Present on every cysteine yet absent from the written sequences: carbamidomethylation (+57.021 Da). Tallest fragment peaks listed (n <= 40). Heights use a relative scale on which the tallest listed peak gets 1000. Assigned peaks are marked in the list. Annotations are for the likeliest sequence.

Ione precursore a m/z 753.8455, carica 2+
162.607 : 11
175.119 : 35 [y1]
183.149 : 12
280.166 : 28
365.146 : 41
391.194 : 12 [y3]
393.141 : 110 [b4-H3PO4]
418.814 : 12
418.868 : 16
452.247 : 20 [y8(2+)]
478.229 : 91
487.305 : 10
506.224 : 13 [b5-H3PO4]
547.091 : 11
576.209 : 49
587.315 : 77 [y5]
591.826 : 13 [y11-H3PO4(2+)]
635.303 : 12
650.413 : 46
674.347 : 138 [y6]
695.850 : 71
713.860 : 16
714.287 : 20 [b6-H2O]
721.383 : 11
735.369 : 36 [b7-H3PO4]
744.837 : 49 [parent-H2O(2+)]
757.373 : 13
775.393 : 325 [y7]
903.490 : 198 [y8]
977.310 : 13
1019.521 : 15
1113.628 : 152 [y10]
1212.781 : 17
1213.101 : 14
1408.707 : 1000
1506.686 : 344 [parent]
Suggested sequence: [Gln->pyro-Glu]-QDS[Phospho]PIKTSPVSER (almost certain)
Modified residues: cyclisation to pyroglutamate on the N-terminus and phosphorylation on S3
Elemental formula: C60H100N17O26P
Bonds covered: 7 of 12

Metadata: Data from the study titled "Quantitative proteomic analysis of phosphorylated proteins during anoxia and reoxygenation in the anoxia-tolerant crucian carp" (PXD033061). The sample originates from Carassius carassius. Sample conditions: material: brain; extract: phosphopeptides (TiO2 enrichment). Protein digestion was performed with trypsin. Source instrument: Q Exactive.